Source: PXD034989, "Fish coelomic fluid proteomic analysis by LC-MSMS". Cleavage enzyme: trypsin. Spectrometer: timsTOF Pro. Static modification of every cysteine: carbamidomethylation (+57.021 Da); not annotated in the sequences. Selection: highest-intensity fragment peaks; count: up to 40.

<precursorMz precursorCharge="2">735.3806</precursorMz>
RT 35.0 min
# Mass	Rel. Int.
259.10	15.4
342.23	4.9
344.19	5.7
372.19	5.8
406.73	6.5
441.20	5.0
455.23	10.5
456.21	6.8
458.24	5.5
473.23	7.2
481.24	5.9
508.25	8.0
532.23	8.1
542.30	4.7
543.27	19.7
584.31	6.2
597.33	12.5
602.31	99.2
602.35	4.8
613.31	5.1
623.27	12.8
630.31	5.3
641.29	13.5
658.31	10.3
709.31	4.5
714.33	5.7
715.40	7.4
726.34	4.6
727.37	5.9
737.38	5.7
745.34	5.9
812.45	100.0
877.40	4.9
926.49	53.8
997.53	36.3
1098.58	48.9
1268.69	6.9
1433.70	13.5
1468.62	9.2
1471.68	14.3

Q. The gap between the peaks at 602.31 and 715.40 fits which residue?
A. The gap is 113.09, which matches leucine or isoleucine (L/I), residue mass 113.08.

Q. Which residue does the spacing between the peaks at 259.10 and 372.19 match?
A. Difference 113.09, in line with leucine or isoleucine (L/I) (residue mass 113.08).

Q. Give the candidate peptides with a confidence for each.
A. NSGITANPLPTQEK
How sure: secure

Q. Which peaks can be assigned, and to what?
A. 259.10 is b3; 344.19 is a4; 372.19 is b4; 406.73 is y7^2; 455.23 is b5-H2O; 456.21 is b5-NH3; 473.23 is b5; 584.31 is y5-H2O; 597.33 is y11-H2O^2; 602.31 is y5; 630.31 is a7; 641.29 is b7-NH3; 658.31 is b7; 715.40 is y6; 812.45 is y7; 926.49 is y8; 997.53 is y9; 1098.58 is y10; 1268.69 is y12